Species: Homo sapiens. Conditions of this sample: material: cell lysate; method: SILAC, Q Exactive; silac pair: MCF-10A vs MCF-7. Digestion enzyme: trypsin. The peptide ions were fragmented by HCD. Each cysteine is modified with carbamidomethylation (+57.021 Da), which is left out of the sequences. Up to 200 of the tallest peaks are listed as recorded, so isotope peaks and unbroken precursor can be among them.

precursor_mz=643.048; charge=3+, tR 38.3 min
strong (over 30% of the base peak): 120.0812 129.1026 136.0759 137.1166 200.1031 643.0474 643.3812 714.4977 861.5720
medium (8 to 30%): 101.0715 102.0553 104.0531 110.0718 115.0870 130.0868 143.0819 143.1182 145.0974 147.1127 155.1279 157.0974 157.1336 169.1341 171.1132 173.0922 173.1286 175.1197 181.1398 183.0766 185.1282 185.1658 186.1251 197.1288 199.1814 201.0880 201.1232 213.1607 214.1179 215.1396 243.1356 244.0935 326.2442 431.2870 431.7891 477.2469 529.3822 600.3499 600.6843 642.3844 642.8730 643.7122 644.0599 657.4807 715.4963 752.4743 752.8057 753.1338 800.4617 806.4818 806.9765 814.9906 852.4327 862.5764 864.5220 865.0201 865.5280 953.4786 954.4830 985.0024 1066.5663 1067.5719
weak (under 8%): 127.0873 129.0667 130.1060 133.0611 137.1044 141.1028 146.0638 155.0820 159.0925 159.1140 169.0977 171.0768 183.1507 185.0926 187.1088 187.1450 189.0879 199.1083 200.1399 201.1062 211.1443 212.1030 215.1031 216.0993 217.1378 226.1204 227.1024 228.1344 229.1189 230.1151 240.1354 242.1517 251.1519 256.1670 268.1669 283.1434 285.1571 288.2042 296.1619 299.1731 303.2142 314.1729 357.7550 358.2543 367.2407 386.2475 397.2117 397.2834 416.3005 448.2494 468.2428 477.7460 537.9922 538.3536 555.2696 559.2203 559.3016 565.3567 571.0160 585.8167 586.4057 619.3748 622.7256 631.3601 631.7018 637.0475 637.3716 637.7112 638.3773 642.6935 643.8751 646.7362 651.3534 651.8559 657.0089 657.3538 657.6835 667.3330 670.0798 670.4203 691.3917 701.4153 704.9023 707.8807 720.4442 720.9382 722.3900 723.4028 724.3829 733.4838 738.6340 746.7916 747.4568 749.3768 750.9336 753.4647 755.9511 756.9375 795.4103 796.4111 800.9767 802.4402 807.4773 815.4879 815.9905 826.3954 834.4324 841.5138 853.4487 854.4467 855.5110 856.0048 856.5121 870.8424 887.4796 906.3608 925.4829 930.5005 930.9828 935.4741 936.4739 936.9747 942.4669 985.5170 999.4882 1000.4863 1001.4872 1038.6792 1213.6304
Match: AQVARPGGDTIFGKIIRK, probability 0.99
Elemental formula: C86H147N27O23
Bond coverage: 12 of 17
Measured neutral mass: 1926.122 Da
Marked peaks: 147.1127 is y1+, 303.2142 is y2+, 416.3005 is y3+, 529.3822 is y4+, 657.4807 is y5+, 714.4977 is y6+, 357.7550 is y6++, 861.5720 is y7+, 431.2870 is y7++, 538.3536 is y9++, 701.4153 is y13++, 814.9906 is y15++, 864.5220 is y16++, 200.1031 is b2+, 299.1731 is b3+, 852.4327 is b9+, 953.4786 is b10+, 477.2469 is b10++, 1066.5663 is b11+, 1213.6304 is b12+, 129.1026 is y1-H2O+, 130.0868 is y1-NH3+, 200.1399 is y3-NH3++, 806.4818 is y15-NH3++, 855.5110 is y16-H2O++, 856.0048 is y16-NH3++, 183.0766 is b2-NH3+, 834.4324 is b9-H2O+, 935.4741 is b10-H2O+, 468.2428 is b10-H2O++, 925.4829 is a10+, 637.0475 is precursor-H2O+++, 637.3716 is precursor-NH3+++, 643.0474 is precursor+++, 212.1030 is internal-PGG, 101.0715 is Q immonium, 120.0812 is F immonium, 130.1060 is y1-H2O+ isotope, 201.1062 is b2+ isotope, 358.2543 is y6++ isotope, 431.7891 is y7++ isotope, 477.7460 is b10++ isotope, 637.7112 is precursor-NH3+++ isotope, 643.3812 is precursor+++ isotope, 643.7122 is precursor+++ 2nd isotope, 715.4963 is y6+ isotope, 806.9765 is y15-NH3++ isotope, 807.4773 is y15-NH3++ 2nd isotope, 815.4879 is y15++ isotope, 815.9905 is y15++ 2nd isotope, 856.5121 is y16-NH3++ isotope, 862.5764 is y7+ isotope, 865.0201 is y16++ isotope, 865.5280 is y16++ 2nd isotope, 936.4739 is b10-H2O+ isotope, 954.4830 is b10+ isotope, 1067.5719 is b11+ isotope